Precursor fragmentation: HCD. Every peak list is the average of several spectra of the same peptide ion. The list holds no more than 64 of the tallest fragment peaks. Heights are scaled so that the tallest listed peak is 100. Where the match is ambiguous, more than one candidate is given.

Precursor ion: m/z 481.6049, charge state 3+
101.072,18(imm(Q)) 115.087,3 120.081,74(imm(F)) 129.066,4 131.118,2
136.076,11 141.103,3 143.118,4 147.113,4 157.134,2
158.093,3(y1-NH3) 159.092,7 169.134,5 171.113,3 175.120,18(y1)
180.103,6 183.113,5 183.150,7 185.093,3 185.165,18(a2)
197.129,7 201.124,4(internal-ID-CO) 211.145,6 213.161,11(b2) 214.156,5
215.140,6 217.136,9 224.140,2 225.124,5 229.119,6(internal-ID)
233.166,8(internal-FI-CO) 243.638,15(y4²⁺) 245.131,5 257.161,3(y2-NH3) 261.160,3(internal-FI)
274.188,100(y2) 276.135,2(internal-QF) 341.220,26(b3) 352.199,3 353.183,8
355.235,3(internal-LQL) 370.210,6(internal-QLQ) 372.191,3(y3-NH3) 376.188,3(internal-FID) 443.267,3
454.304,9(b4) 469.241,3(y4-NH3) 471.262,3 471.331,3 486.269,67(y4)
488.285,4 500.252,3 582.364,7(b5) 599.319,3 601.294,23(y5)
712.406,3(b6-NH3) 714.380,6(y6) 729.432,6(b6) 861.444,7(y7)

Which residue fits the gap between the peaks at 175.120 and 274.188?
The spacing comes out at 99.068. That corresponds to valine (V), residue mass 99.068.

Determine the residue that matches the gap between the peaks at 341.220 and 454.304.
Delta = 113.084; match: leucine or isoleucine (L/I) (residue mass 113.084).

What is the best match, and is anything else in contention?
VLQLQFIDPDVR (confidence 0.99)

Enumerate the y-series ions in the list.
y1, y2, y4, y5, y6 and y7.

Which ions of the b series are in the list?
b2, b3, b4, b5 and b6.